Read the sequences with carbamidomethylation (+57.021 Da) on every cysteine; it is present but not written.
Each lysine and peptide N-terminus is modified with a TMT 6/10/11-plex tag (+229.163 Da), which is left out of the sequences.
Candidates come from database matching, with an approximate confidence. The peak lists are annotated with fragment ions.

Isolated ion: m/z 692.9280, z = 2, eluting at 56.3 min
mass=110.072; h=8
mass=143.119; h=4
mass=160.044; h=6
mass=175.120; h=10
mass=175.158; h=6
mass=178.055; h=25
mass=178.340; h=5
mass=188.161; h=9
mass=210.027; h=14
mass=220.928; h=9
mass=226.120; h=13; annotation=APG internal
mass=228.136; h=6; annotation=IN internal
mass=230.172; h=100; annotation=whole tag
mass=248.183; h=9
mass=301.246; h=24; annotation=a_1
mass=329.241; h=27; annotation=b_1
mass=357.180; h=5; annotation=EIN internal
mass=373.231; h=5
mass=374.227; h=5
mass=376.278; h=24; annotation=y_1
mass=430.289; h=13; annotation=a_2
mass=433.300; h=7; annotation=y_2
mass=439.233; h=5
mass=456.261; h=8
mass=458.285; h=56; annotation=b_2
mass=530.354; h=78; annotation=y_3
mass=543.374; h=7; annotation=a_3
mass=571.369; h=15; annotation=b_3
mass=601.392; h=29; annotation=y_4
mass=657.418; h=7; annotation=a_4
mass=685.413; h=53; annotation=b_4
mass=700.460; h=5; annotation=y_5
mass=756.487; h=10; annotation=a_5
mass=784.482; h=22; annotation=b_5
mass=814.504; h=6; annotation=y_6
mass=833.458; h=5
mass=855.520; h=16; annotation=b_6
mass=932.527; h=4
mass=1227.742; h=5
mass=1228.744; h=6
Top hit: VEINVAPGK, fairly high, 90%
Precursor error: -5.6 ppm | Intensity explained: 78% | Bonds covered: 8 of 8 | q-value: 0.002 | Protein: Keratin, type I cytoskeletal 9 (KRT9, P35527) | Measured neutral mass: 1383.841 Da | Residues the ladder does not order: none

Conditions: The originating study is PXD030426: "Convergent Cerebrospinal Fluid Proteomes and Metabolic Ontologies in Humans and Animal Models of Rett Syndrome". The study's record names Homo sapiens and Rattus norvegicus. Proteolytic enzyme: trypsin. Data were collected with HCD fragmentation on Orbitrap Fusion Lumos.